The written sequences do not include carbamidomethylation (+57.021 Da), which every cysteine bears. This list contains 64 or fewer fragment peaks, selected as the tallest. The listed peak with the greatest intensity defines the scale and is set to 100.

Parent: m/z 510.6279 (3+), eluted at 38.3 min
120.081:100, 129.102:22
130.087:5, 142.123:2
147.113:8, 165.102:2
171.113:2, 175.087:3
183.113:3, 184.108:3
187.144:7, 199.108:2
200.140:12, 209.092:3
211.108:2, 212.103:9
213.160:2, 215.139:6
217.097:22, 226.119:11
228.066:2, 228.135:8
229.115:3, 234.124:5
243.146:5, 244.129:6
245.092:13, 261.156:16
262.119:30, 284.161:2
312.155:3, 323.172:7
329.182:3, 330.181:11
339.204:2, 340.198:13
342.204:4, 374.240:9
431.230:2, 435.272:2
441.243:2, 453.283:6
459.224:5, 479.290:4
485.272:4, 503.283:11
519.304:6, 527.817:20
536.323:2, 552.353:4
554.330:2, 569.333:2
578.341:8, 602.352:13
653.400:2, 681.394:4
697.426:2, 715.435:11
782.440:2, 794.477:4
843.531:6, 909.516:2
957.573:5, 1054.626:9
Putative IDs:
* FNITPNKLVELNK | 99%
Calculated mass: 1528.8613 Da
Precursor mass error: +0.4 ppm
Backbone bonds with an ion: 11 of 12
Neutral mass: 1528.862 Da
Order not shown by the fragments: F1-N2
Marked peaks:
* 120.081 = F immonium
* 129.102 = y1-H2O
* 130.087 = y1-NH3
* 147.113 = y1
* 171.113 = internal TP-CO
* 184.108 = internal PN-CO
* 187.144 = internal IT-CO
* 199.108 = internal TP
* 200.140 = internal NI-CO
* 212.103 = internal PN
* 213.160 = internal LV
* 215.139 = internal IT
* 228.135 = internal NI
* 234.124 = a2
* 243.146 = y2-H2O
* 244.129 = y2-NH3
* 245.092 = b2-NH3
* 261.156 = y2
* 262.119 = b2
* 329.182 = internal NIT
* 340.198 = internal PNK
* 342.204 = internal LVE
* 374.240 = y3
* 441.243 = internal TPNK
* 453.283 = internal PNKL
* 459.224 = b4-NH3
* 479.290 = y8^2
* 485.272 = y4-H2O
* 503.283 = y4
* 519.304 = y9-NH3^2
* 527.817 = y9^2
* 552.353 = internal PNKLV
* 569.333 = y10-H2O^2
* 578.341 = y10^2
* 602.352 = y5
* 681.394 = internal PNKLVE
* 697.426 = y6-H2O
* 715.435 = y6
* 843.531 = y7
* 957.573 = y8
* 1054.626 = y9

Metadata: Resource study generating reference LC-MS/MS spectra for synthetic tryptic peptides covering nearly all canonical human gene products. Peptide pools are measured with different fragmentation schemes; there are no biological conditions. Sample details: run type: standard. Fragmentation was carried out by HCD. The sample consists of synthetic peptides.